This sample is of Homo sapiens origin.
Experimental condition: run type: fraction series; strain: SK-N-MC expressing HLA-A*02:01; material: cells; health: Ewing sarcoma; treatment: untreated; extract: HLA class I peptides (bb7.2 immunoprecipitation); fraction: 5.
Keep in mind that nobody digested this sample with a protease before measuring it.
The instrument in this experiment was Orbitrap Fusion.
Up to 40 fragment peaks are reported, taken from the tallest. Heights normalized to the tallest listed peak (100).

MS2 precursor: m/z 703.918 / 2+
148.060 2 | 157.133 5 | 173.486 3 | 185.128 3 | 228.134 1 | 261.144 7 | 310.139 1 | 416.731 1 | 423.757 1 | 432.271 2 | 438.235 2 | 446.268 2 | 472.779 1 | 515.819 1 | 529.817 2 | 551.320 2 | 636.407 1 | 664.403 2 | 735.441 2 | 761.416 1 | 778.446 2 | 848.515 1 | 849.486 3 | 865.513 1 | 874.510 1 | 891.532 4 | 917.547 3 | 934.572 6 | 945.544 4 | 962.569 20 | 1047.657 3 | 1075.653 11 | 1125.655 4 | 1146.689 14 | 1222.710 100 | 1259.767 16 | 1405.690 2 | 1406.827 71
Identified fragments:
| m/z | ion |
|---|---|
| 148.060 | y1 |
| 261.144 | y2 |
| 1125.655 | y10 |
| 1222.710 | y11 |
| 185.128 | b2 |
| 735.441 | b7 |
| 848.515 | b8 |
| 962.569 | b9 |
| 1075.653 | b10 |
| 1146.689 | b11 |
| 1259.767 | b12 |
| 945.544 | b9-17 |
| 472.779 | b9-18^2 |
| 529.817 | b10-17^2 |
| 157.133 | a2 |
| 934.572 | a9 |
| 1047.657 | a10 |
| 1406.827 | precursor |
| 228.134 | int. LN |
| 310.139 | int. PPD |
| 438.235 | int. PPDK |
| 551.320 | int. PPDKL |
| 664.403 | int. PPDKLL |
Candidates, best first:
- ALPPDKLLNLALE (prob. 99%)
Modified residues: none | Molecular formula: C65H111N15O19 | Calculated monoisotopic mass: 1405.8181 Da | Explained intensity: 91% | Cleavages seen: 8 of 12 | Source protein: DENN domain-containing protein 2C (DENND2C, Q68D51) | Location: 155-167 | Species: Homo sapiens